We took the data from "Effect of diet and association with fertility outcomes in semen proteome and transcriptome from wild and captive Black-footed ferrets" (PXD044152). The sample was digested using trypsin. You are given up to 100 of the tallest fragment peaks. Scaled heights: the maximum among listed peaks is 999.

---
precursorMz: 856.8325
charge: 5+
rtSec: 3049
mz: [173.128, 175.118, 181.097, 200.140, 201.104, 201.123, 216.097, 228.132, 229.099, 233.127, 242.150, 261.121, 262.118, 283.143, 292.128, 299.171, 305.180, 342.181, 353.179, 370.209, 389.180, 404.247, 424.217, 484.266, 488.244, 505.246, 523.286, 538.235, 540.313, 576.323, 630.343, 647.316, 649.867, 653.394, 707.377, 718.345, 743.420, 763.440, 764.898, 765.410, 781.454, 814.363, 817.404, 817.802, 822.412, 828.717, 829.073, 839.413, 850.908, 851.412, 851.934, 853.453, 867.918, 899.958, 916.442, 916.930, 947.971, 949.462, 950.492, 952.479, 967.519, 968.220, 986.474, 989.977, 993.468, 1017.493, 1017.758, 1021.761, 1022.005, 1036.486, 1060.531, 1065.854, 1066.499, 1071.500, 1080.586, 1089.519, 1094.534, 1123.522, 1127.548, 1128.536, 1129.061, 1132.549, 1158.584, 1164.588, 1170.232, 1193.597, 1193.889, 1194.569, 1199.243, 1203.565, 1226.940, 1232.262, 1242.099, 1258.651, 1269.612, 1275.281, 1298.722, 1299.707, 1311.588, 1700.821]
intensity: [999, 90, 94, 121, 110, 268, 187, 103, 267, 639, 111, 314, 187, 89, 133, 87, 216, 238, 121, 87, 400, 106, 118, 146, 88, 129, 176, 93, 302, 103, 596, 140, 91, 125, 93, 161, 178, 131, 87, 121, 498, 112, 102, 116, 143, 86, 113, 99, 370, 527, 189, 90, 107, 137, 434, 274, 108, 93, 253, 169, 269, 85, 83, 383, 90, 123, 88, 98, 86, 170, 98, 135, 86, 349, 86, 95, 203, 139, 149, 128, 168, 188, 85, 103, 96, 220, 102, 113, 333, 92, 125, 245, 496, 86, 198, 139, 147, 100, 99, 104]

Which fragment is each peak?
630.343 is y6, 851.412 is y16²⁺ isotope, 781.454 is b7, 1242.099 is y22²⁺, 916.442 is y17²⁺, 989.977 is y18²⁺, 850.908 is y16²⁺, 1071.500 is y19²⁺, 540.313 is b5, 967.519 is b8, 201.123 is y2-NH3, 950.492 is b8-NH3, 342.181 is internal-PML, 305.180 is y3, 743.420 is y7, 523.286 is b5-NH3, 1298.722 is y12, 822.412 is y15²⁺, 763.440 is b7-H2O, 505.246 is internal-PMLY, 653.394 is b6, 200.140 is y2-H2O, 353.179 is b3-NH3, 424.217 is b4-NH3, 242.150 is b2, 404.247 is y4, 1700.821 is y16, 707.377 is y13²⁺, 649.867 is y12²⁺, 764.898 is y14²⁺, 370.209 is b3, 299.171 is internal-QAV

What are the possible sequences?
QLQAVLQWIAASQFNVPMLYFMGDDDGQLEKLPEVSAK (confident)

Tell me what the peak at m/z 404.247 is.
m/z 404.247, ion y4, the last 4 residues (VSAK), charge 1+.

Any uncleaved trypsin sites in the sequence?
1, namely after K31.

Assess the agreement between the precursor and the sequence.
Against the calculated m/z of 856.8339, the error is -1.7 ppm.

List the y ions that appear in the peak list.
y3, y4, y6, y7, y12, y13, y14, y15, y16, y17, y18, y19 and y22.